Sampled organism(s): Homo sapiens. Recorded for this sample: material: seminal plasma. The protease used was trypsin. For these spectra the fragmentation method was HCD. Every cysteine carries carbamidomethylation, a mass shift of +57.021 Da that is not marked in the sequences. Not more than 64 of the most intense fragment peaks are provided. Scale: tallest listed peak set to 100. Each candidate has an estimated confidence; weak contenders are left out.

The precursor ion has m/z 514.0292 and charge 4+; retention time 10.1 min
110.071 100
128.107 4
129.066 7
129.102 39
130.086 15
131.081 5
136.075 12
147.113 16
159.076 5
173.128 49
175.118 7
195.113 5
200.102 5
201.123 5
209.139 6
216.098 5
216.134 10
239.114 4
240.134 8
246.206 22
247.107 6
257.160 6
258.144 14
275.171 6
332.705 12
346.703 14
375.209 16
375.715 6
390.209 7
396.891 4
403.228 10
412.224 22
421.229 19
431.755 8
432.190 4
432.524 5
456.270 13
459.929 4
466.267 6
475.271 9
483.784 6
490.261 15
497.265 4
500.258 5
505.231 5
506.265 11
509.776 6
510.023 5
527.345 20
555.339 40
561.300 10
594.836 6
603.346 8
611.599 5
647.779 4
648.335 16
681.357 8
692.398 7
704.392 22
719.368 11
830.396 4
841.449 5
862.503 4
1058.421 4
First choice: RLWVHGLSKEQASASGAQK
Estimated confidence: 0.99
Modified residues: none
Formula: C89H145N29O27
Error: +0.6 ppm
Cleavages seen: 13 of 18
Species: Homo sapiens
Order taken from the database: R1-W3, K9-Q11, G16-A17
Fragment assignments:
ion	m/z
H immonium	110.071
int(LS-CO)	173.128
b4+	555.339
y1-H2O+	129.102
a4+	527.345
b6++	375.209
y7+	648.335
y1+	147.113
y5+	490.261
y1-NH3+	130.086
y2-NH3+	258.144
b5++	346.703
b3+	456.270
y8+	719.368
y6+	561.300
y4+	403.228
int(SK)	216.134
b8++	475.271
b7++	431.755
y14++	681.357
int(GA)	129.066
b5+	692.398
b8-H2O++	466.267
b10-H2O++	594.836
y2-H2O+	257.160
precursor-NH3++++	509.776
y2+	275.171
precursor-NH3++++ 13C	510.023
int(ASG)	216.098
int(AS)	159.076
int(LS)	201.123
y15+++	500.258
int(QA)	200.102
int(AS-CO)	131.081
y9-NH3+	830.396
b7+	862.503